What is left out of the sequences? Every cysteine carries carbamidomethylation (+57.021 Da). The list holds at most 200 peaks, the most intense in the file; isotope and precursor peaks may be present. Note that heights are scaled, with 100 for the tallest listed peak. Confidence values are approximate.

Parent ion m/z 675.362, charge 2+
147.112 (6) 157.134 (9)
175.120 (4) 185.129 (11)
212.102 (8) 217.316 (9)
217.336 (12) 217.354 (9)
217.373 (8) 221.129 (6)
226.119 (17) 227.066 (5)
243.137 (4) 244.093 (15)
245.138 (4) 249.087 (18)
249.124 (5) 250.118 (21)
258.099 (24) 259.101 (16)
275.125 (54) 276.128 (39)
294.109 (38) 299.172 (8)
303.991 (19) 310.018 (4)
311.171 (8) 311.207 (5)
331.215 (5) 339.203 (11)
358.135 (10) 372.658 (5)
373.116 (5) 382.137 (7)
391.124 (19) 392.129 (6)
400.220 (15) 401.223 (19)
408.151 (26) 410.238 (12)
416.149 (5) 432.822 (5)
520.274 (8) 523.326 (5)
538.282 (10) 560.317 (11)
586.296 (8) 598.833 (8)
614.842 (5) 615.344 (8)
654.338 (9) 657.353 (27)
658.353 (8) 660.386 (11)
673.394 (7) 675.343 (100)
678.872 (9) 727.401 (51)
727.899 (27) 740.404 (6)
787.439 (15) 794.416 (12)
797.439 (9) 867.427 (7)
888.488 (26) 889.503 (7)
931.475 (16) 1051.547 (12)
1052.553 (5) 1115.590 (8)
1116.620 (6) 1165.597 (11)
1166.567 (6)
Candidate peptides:
1. LANYTNLTQGVR 0.90
PTMs: none; Calculated monoisotopic mass: 1348.7099 Da; Backbone bonds with an ion: 8 of 11; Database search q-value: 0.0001; From protein: Solute carrier family 12 member 7 isoform X1 (slc12a7b, A0A8M2BA14); Protein's organism: Danio rerio; Precursor neutral mass: 1348.709 Da; Residues the ladder does not order: L1-A2, T8-Q9, G10-V11
Peaks accounted for:
mz,ion
175.12,y1 +R
331.22,y3 +GV
560.32,y5 +TQ
673.39,y6 +L
787.44,y7 +N
888.49,y8 +T
1051.55,y9 +Y
1165.60,y10 +N
185.13,b2 +LA
299.17,b3 +N
157.13,a2
1052.55,y9 isotope

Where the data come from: The sample originates from Danio rerio. The peptides come from proteins digested with trypsin. The instrument in this experiment was Q Exactive HF; ions were fragmented by HCD.